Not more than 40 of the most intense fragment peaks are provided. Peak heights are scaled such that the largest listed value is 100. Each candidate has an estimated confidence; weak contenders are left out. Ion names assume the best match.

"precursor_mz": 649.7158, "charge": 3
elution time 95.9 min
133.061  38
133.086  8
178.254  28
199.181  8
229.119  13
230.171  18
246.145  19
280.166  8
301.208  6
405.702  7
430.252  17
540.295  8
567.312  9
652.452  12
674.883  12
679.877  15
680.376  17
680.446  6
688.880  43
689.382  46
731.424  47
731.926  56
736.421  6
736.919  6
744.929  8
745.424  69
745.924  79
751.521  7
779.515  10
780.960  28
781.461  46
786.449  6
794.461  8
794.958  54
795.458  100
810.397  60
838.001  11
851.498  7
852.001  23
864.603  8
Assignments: 133.061 y1+ +N, 246.145 y2+ +L, 301.208 b1+ +(tmt)-A, 430.252 b2+ +E, 567.312 b3+ +H, 810.397 b5+ +QD, 405.702 b5++, 540.295 b7++ +IR, 688.880 b10++ +PLS, 745.424 b11++ +I, 794.958 b12++ +V, 851.498 b13++ +I, 229.119 y2-NH3+, 679.877 b10-H2O++, 736.421 b11-H2O++, 786.449 b12-NH3++, 230.171 tag ion, 680.376 b10-H2O++ iso1, 689.382 b10++ iso1, 736.919 b11-H2O++ iso1, 745.924 b11++ iso1, 795.458 b12++ iso1
Proposed peptides:
* (tmt)-AEHQDIRPLSIVILN 99%
Mods: a TMT 6/10/11-plex tag on the N-terminus
Formula: C84[13C]4H148N23[15N]O25
Calculated mass: 1946.1152 Da
Precursor error: +5.3 ppm
Backbone bonds with an ion: 10 of 14
From protein: Homoserine O-acetyltransferase (metAA, B8FWT4)
Protein positions: 28-42
Neutral mass: 1946.126 Da

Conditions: Sample species: Desulfitobacterium hafniense DCB-2. Experimental condition: strain: DCB-2; material: cells; extract: OFF-Gel peptide fraction; fraction: 04. Protease used: trypsin. MS2 spectra: HCD, acquired on Orbitrap Fusion Lumos.